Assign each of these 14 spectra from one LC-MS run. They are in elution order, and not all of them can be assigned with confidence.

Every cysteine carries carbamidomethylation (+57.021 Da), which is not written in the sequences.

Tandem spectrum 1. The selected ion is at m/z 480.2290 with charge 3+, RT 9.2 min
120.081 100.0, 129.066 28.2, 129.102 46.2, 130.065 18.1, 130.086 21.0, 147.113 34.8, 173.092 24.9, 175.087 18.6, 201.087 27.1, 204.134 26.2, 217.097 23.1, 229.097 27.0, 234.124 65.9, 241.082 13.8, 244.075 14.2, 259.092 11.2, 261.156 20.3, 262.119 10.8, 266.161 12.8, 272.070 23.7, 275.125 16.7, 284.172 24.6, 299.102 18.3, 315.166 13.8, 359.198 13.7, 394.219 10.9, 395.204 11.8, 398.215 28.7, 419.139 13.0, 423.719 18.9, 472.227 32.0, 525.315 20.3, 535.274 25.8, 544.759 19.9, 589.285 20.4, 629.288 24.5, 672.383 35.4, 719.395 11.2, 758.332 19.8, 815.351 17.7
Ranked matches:
* NFAEEEAIHHNK [high, 99%]
Modified residues: none; Monoisotopic mass: 1437.6637 Da; Precursor error: +1.0 ppm; Matched intensity: 42%; Protein's organism: Homo sapiens
Ion assignments: 147.113 (y1), 261.156 (y2), 398.215 (y3), 535.274 (y4), 719.395 (y6), 589.285 (y10 2+), 262.119 (b2), 129.102 (y1-H2O), 130.086 (y1-NH3), 544.759 (y9-H2O 2+), 234.124 (a2), 120.081 (F immonium)

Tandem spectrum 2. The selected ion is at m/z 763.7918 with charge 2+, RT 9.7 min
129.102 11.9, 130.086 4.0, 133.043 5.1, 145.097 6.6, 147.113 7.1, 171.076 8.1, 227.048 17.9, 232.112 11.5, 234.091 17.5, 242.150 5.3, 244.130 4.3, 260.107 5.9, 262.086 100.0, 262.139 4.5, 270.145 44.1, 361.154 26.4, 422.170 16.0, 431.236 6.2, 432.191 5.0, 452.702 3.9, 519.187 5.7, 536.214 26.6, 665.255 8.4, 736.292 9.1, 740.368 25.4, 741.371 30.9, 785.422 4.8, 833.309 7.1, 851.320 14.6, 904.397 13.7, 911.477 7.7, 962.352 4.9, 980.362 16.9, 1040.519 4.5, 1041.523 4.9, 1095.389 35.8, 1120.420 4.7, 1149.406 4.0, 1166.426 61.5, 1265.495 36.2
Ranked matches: no peptide assigned

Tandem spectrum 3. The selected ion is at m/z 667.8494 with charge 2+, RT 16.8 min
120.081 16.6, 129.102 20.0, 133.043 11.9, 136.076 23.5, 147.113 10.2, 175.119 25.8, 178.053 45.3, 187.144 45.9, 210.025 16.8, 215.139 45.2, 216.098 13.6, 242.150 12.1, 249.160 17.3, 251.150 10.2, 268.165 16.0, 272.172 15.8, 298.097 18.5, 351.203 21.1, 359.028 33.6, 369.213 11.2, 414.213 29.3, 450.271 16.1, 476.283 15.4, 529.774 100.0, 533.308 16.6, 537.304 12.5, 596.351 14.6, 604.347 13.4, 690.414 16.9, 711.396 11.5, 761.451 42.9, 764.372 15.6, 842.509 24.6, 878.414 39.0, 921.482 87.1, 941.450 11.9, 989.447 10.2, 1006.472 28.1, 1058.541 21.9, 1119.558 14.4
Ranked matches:
* YLHCATITSLR [high, 99%]
Modified residues: only the fixed ones; Monoisotopic mass: 1333.6813 Da; Precursor error: +2.2 ppm; Matched intensity: 40%; Protein's organism: Homo sapiens
Ion assignments: 175.119 (y1), 476.283 (y4), 690.414 (y6), 761.451 (y7), 921.482 (y8), 1058.541 (y9), 529.774 (y9 2+), 414.213 (b3), 249.160 (a2), 133.043 (C(cam) immonium), 136.076 (Y immonium)

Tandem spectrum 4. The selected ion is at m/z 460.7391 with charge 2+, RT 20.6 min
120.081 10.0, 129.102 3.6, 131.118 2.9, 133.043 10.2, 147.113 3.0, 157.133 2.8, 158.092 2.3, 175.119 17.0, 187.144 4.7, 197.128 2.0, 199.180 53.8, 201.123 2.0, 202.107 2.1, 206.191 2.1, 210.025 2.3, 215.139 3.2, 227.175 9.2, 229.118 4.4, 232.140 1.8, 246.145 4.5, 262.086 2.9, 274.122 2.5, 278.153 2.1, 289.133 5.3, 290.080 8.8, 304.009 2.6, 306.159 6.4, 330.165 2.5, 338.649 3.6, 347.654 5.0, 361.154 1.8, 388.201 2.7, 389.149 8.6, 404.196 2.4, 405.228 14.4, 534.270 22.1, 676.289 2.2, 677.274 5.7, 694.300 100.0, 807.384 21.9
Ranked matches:
* LLCEVMR [high, 99%]
Modified residues: only the fixed ones; Monoisotopic mass: 919.4619 Da; Precursor error: +1.8 ppm; Matched intensity: 85%; Protein's organism: Homo sapiens
Ion assignments: 175.119 (y1), 306.159 (y2), 405.228 (y3), 534.270 (y4), 694.300 (y5), 347.654 (y5 2+), 807.384 (y6), 404.196 (y6 2+), 227.175 (b2), 158.092 (y1-NH3), 289.133 (y2-NH3), 388.201 (y3-NH3), 676.289 (y5-H2O), 677.274 (y5-NH3), 338.649 (y5-H2O 2+), 199.180 (a2), 201.123 (internal-EV-CO), 229.118 (internal-EV), 262.086 (internal-CE-CO), 274.122 (internal-LC), 290.080 (internal-CE), 389.149 (internal-CEV), 133.043 (C(cam) immonium)

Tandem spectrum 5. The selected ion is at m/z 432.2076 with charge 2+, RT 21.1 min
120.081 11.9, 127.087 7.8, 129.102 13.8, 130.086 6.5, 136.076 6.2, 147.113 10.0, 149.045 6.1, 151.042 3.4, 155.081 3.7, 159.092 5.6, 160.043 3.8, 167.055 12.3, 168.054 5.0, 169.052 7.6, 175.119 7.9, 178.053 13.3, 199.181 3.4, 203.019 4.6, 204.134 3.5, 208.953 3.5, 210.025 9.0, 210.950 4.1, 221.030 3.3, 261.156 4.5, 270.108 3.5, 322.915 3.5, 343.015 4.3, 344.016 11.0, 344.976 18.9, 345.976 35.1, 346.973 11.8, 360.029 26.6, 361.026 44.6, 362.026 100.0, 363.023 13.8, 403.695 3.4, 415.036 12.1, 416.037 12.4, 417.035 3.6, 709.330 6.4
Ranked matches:
* GPDFWNK [fairly high, 90%]
Modified residues: none; Monoisotopic mass: 862.3974 Da; Precursor error: +3.8 ppm; Matched intensity: 16%; Protein's organism: Homo sapiens
Ion assignments: 147.113 (y1), 261.156 (y2), 709.330 (y5), 403.695 (y6 2+), 155.081 (b2), 270.108 (b3), 129.102 (y1-H2O), 130.086 (y1-NH3), 127.087 (a2), 120.081 (F immonium), 159.092 (W immonium)

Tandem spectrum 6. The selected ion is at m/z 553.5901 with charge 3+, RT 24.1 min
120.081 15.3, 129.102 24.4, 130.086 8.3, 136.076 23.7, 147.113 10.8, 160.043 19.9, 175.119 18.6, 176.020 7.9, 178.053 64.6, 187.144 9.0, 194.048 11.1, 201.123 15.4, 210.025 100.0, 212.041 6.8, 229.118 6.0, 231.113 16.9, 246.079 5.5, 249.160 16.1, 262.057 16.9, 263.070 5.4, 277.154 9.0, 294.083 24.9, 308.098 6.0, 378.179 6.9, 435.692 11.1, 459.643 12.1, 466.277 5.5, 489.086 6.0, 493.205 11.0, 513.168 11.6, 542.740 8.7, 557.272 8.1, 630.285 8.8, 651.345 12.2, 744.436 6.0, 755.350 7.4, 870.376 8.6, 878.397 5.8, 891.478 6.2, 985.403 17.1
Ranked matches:
* QFEGLVDDCEYKR [high, 99%]
Modified residues: only the fixed ones; Monoisotopic mass: 1657.7406 Da; Precursor error: +4.7 ppm; Matched intensity: 24%; Protein's organism: Homo sapiens
Ion assignments: 175.119 (y1), 466.277 (y3), 755.350 (y5), 378.179 (y5 2+), 870.376 (y6), 435.692 (y6 2+), 985.403 (y7), 493.205 (y7 2+), 542.740 (y8 2+), 557.272 (b5-H2O), 120.081 (F immonium), 136.076 (Y immonium)

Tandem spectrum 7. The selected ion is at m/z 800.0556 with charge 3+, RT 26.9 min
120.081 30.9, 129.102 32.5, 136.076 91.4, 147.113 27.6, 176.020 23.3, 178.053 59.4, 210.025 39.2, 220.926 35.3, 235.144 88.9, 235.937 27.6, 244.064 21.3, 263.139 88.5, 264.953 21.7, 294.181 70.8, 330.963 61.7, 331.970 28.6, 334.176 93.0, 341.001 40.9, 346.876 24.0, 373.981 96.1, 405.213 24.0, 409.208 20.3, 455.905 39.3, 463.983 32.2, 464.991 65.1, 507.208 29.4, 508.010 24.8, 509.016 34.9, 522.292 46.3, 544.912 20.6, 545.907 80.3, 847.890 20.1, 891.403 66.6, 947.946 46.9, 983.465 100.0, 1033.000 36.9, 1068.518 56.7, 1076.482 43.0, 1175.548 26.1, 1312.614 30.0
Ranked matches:
* VYAVAISGSTHHVYTCGSGYIR [fairly high, 90%]
Modified residues: only the fixed ones; Monoisotopic mass: 2397.1536 Da; Precursor error: -3.6 ppm; Matched intensity: 44%; Protein's organism: Homo sapiens
Ion assignments: 1076.482 (y9), 1175.548 (y10), 1312.614 (y11), 847.890 (y15 2+), 891.403 (y16 2+), 947.946 (y17 2+), 983.465 (y18 2+), 1033.000 (y19 2+), 1068.518 (y20 2+), 263.139 (b2), 334.176 (b3), 235.144 (a2), 405.213 (internal-YAVA), 136.076 (Y immonium)

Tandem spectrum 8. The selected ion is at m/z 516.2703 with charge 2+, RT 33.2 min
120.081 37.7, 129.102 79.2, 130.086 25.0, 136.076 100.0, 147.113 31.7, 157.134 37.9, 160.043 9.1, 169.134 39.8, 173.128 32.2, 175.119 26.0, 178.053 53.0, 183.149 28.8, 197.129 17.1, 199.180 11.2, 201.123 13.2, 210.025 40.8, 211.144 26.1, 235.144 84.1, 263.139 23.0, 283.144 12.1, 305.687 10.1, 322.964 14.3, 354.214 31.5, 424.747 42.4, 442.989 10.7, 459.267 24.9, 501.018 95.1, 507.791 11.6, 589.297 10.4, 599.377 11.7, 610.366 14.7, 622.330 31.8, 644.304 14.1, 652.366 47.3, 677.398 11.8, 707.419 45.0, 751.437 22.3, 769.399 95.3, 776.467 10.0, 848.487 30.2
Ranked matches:
* YVFYLNGR [high, 98%]
Modified residues: none; Monoisotopic mass: 1030.5236 Da; Precursor error: +2.4 ppm; Matched intensity: 32%; Protein's organism: Homo sapiens
Ion assignments: 175.119 (y1), 459.267 (y4), 622.330 (y5), 769.399 (y6), 263.139 (b2), 235.144 (a2), 120.081 (F immonium), 136.076 (Y immonium)

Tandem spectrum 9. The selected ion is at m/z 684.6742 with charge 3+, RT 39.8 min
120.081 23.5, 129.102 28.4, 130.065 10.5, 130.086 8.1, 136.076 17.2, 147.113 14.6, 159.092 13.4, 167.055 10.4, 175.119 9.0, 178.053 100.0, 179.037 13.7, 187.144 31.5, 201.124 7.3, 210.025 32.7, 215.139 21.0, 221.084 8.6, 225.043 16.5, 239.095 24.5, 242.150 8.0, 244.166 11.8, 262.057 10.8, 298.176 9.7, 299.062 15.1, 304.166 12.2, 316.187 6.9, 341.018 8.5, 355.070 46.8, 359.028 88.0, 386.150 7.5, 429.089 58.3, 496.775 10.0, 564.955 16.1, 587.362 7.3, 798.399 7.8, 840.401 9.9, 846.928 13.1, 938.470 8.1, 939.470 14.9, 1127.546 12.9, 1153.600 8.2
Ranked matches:
* [-17.0265]-QFTPCQLLADHANSPNKK [low, 60%]
Ion assignments: 147.113 (y1), 798.399 (y14 2+), 846.928 (y15 2+), 564.955 (y15 3+), 129.102 (y1-H2O), 130.086 (y1-NH3), 120.081 (F immonium)

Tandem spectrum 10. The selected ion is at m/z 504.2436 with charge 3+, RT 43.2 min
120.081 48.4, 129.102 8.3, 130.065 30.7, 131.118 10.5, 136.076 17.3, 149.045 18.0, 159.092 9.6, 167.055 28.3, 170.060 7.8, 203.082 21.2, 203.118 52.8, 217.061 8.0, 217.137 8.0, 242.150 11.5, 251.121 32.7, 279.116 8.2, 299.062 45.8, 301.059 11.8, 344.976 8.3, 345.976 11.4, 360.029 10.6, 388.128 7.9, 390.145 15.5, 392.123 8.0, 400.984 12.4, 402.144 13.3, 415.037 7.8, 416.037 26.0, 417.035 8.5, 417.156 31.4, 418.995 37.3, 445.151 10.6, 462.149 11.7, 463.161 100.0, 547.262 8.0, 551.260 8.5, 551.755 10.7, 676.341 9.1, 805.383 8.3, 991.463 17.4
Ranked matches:
* FMLQWESHTFGK [fairly high, 90%]
Modified residues: none; Monoisotopic mass: 1509.7075 Da; Precursor error: +1.0 ppm; Matched intensity: 21%; Protein's organism: Homo sapiens
Ion assignments: 676.341 (y6), 805.383 (y7), 991.463 (y8), 279.116 (b2), 129.102 (y1-H2O), 551.260 (y9-H2O 2+), 551.755 (y9-NH3 2+), 251.121 (a2), 120.081 (F immonium), 159.092 (W immonium)

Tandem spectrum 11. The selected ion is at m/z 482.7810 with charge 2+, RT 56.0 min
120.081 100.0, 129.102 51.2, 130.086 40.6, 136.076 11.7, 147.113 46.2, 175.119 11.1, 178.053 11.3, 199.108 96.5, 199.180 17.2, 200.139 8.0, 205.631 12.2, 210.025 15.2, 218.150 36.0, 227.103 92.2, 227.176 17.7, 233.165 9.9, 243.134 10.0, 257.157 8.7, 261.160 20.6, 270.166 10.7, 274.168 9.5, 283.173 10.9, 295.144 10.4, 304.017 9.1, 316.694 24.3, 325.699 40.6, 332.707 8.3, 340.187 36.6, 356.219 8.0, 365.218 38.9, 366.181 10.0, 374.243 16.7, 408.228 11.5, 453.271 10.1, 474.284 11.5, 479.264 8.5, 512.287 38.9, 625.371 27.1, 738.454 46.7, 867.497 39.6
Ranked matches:
* [+42.0106]-SIPLHSLR [low, 60%]
Ion assignments: 175.119 (y1), 625.371 (y5), 243.134 (b2), 340.187 (b3), 453.271 (b4)

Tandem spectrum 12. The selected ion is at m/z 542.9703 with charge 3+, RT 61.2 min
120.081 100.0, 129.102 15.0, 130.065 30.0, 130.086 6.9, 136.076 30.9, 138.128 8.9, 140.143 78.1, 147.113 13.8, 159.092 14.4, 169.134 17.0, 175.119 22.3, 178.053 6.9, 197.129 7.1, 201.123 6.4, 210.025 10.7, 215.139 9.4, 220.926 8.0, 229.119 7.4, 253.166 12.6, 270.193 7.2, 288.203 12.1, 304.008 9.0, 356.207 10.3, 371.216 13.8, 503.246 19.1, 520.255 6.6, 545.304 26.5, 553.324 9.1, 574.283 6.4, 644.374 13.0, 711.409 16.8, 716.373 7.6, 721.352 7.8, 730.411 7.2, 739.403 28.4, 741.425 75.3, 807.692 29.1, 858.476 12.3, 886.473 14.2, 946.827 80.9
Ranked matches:
* IRPWWFPVQELR [high, 99%]
Modified residues: none; Monoisotopic mass: 1625.8831 Da; Precursor error: +3.7 ppm; Matched intensity: 49%; Protein's organism: Homo sapiens
Ion assignments: 175.119 (y1), 288.203 (y2), 545.304 (y4), 644.374 (y5), 741.425 (y6), 371.216 (y6 2+), 270.193 (b2), 553.324 (b4), 739.403 (b5), 886.473 (b6), 253.166 (b2-NH3), 711.409 (a5), 858.476 (a6), 169.134 (internal-PV-CO), 197.129 (internal-PV), 120.081 (F immonium), 159.092 (W immonium)

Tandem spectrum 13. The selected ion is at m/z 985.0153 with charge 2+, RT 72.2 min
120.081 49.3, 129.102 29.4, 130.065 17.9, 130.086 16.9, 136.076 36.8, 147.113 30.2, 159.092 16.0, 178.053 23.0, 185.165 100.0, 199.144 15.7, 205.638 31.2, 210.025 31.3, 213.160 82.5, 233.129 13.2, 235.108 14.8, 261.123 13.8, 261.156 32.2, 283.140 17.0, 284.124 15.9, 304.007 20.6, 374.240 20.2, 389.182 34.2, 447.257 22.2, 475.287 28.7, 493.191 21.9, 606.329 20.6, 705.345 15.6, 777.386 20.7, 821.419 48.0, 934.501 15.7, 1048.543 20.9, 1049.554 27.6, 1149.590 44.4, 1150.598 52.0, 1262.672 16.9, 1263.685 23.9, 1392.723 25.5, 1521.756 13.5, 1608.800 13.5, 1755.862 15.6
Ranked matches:
* VVLGIFQTM[+15.9949]NLTSLCEK [low, 50%]
Ion assignments: 147.113 (y1), 199.144 (b2), 129.102 (y1-H2O), 130.086 (y1-NH3), 120.081 (F immonium)

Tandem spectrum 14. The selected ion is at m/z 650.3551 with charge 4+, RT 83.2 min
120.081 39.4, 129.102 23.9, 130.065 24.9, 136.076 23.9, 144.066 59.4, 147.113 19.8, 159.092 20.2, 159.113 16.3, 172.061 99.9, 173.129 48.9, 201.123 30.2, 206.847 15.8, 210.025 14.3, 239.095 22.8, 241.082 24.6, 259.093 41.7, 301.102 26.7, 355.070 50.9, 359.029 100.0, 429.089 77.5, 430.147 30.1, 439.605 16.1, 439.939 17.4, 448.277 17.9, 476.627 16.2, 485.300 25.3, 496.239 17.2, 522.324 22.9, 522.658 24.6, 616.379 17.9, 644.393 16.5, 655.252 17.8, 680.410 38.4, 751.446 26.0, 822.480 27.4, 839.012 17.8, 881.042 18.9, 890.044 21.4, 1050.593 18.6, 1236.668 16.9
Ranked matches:
* SLLTGGYNLASVSVWDLAAPSLHVK [fairly high, 90%]
Modified residues: none; Monoisotopic mass: 2597.3853 Da; Precursor error: +2.3 ppm; Matched intensity: 24%; Protein's organism: Homo sapiens
Ion assignments: 147.113 (y1), 680.410 (y6), 751.446 (y7), 822.480 (y8), 1050.593 (y10), 1236.668 (y11), 201.123 (b2), 129.102 (y1-H2O), 173.129 (a2), 136.076 (Y immonium), 159.092 (W immonium)

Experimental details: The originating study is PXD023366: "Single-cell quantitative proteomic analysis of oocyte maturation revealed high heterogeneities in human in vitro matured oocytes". Derived from Homo sapiens. Single-cell label-free proteomics compared human oocytes at the germinal vesicle (immature) stage with metaphase II oocytes matured in vitro or in vivo, to describe protein changes during maturation and heterogeneity of in vitro matured oocytes. Several oocytes were often taken from the same donor. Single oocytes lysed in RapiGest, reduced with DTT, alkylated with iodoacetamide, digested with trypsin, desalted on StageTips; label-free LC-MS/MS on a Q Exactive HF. Recorded for this sample: material: oocyte (single cell); time: metaphase II; treatment: in vitro maturation. enzyme=trypsin. Precursors were fragmented using HCD; instrument: Q Exactive HF.